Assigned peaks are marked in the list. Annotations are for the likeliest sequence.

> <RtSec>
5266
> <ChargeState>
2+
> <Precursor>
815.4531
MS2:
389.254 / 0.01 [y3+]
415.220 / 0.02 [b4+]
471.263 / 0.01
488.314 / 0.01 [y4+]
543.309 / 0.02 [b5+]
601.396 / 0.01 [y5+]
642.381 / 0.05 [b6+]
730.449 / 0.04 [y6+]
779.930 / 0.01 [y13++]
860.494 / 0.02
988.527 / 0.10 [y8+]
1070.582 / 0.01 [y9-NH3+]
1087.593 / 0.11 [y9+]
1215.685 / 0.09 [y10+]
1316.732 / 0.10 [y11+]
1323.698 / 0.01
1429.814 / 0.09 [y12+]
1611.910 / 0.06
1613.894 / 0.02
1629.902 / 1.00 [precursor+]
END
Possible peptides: {"AELTKVEEEIVTLR": 0.99}
Error: -4.2 ppm
Share of listed intensity explained: 93%
Cleavages seen: 10 of 13
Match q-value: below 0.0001
Protein: Tumor protein D54 (TPD52L2, O43399)
Location: 51-64
Protein's organism: Homo sapiens
Order not fixed by the main ion series: T12-R14

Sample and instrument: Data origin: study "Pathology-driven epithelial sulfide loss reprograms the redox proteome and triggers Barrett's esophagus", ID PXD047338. The sample originates from Homo sapiens. The digestion used trypsin. What were the spectra measured on? timsTOF Pro 2.